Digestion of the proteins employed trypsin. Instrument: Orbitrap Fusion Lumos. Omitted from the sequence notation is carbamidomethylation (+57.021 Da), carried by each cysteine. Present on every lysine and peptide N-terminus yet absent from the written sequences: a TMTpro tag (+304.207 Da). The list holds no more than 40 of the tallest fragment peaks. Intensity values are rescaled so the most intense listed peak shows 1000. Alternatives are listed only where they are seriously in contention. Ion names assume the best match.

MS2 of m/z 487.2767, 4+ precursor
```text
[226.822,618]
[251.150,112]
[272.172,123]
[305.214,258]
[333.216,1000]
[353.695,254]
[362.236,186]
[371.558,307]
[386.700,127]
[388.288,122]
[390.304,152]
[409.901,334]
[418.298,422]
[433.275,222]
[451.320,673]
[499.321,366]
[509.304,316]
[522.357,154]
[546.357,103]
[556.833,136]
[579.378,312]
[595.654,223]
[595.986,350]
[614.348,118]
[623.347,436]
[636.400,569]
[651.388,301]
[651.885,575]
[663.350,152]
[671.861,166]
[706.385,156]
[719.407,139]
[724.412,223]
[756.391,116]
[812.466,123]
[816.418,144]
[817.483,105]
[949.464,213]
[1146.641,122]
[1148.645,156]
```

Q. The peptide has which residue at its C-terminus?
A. R (arginine).

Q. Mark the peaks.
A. 272.172 -> y2, 305.214 -> cleaved tag, 333.216 -> y5+++, 371.558 -> y6+++, 390.304 -> a1, 409.901 -> y7+++, 418.298 -> b1, 499.321 -> y5++, 556.833 -> y6++, 614.348 -> y7++, 663.350 -> y8-NH3++, 671.861 -> y8++, 719.407 -> b3, 756.391 -> y9-NH3++, 816.418 -> b4-H2O, 949.464 -> b5

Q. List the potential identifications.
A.
1. LWN[+0.9840]DDHKRPR (prob. 0.99)

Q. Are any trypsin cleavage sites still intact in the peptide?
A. Cleavage was missed after K7, for a total of 1.

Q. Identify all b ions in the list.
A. b1, b3 and b5.